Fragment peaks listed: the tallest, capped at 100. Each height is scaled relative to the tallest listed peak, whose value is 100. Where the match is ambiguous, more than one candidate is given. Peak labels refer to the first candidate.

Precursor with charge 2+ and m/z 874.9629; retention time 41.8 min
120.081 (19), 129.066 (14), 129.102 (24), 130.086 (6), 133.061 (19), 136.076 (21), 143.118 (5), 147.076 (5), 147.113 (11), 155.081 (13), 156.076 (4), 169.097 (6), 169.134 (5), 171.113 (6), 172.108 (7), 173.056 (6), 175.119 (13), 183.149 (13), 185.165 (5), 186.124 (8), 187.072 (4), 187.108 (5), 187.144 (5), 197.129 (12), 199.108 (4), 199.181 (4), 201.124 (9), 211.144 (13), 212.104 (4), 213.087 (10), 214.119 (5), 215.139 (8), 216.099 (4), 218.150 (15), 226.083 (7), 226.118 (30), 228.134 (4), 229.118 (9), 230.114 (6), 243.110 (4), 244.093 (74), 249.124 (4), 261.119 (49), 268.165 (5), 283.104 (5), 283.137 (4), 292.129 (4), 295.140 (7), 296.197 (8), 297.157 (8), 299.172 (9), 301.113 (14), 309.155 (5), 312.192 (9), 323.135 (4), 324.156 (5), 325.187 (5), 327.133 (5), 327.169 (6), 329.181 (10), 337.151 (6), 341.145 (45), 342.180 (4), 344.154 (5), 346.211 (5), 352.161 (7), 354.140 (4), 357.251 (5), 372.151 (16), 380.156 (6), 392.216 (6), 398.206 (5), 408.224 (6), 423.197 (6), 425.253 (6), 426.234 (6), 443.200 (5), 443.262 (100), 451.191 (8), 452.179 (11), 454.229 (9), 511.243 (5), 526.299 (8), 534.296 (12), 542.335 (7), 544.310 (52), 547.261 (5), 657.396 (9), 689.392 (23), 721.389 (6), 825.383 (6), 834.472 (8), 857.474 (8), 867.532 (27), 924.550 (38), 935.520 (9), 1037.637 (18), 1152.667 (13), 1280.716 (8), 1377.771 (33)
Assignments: 147.113 -> y1, 218.150 -> y2, 346.211 -> y3, 443.262 -> y4, 544.310 -> y5, 657.396 -> y6, 867.532 -> y8, 924.550 -> y9, 1037.637 -> y10, 1152.667 -> y11, 1280.716 -> y13, 1377.771 -> y14, 689.392 -> y14²⁺, 129.066 -> b2, 244.093 -> b3, 372.151 -> b4, 825.383 -> b9, 129.102 -> y1-H2O, 130.086 -> y1-NH3, 201.124 -> y2-NH3, 329.181 -> y3-NH3, 425.253 -> y4-H2O, 426.234 -> y4-NH3, 526.299 -> y5-H2O, 226.083 -> b3-H2O, 354.140 -> b4-H2O, 451.191 -> b5-H2O, 452.179 -> b5-NH3, 216.099 -> a3, 143.118 -> LG-CO internal, 155.081 -> PG internal, 171.113 -> LG internal, 173.056 -> GD internal, 183.149 -> PL-CO internal, 187.072 -> AD internal, 187.144 -> IT-CO internal, 197.129 -> IT-H2O internal, 199.108 -> TP internal, 211.144 -> PL internal, 215.139 -> IT internal, 226.118 -> QP internal, 229.118 -> DL internal, 268.165 -> LGP internal, 297.157 -> PQA internal, 301.113 -> GDQ internal, 309.155 -> TPQ-H2O internal, 312.192 -> ITP internal, 327.169 -> TPQ internal, 341.145 -> DQP internal, 398.206 -> TPQA internal, 454.229 -> PGADL internal
Candidate: AGDQPGADLGPLITPQAK, very strong, 99%
Modified residues: none | Molecular formula: C76H125N21O26 | Precursor mass error: +0.4 ppm | Explained intensity: 68% | Cleavages seen: 14 of 17

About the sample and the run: Source species: Mus musculus. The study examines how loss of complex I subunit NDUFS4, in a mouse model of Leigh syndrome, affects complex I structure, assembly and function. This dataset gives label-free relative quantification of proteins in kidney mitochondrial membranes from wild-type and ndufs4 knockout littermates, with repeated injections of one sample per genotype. Conditions of this sample: material: kidney mitochondrial membranes; genotype: Ndufs4 knockout (-/-); health: Leigh syndrome model; time: age 4-5 weeks. Digestion was done with trypsin. Spectra from Q Exactive HF, fragmentation method HCD.